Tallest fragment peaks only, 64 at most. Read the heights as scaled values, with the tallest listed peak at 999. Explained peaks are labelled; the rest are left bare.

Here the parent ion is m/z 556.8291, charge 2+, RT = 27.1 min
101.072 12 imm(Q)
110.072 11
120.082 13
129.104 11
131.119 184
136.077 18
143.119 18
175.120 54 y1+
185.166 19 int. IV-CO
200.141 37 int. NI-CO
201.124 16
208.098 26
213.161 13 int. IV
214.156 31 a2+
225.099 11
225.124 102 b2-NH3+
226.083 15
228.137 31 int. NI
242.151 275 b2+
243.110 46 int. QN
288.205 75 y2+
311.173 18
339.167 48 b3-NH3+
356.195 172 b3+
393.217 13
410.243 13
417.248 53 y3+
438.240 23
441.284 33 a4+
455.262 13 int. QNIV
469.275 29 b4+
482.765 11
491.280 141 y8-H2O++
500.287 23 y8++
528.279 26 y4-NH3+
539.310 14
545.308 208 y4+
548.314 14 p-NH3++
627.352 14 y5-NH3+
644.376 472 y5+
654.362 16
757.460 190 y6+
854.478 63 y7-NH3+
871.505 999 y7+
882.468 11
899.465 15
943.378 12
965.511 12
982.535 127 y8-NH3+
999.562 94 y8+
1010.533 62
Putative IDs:
#1 IQNIVQELR [99%]
Chemical formula: C48H85N15O15 | Monoisotopic mass: 1111.6350 Da | Bond coverage: 8 of 8 | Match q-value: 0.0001 | Source protein: Transcription termination/antitermination protein NusA (nusA, A0A4P6HLR2) | Residues: 259-267 | Observed mass: 1111.644 Da | Residues whose order the peaks leave open: none

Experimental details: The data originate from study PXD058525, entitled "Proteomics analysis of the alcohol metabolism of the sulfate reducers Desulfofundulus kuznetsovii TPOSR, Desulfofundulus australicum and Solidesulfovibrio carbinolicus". The sample: material: cells; genotype: wild type; treatment: electron donor: methanol; dose: 20 mM; medium: sulfate basal medium with cobalt and vitamin B12; time: mid-exponential phase. Digest: trypsin. Fragment spectra were generated by HCD and measured on Orbitrap Exploris 480.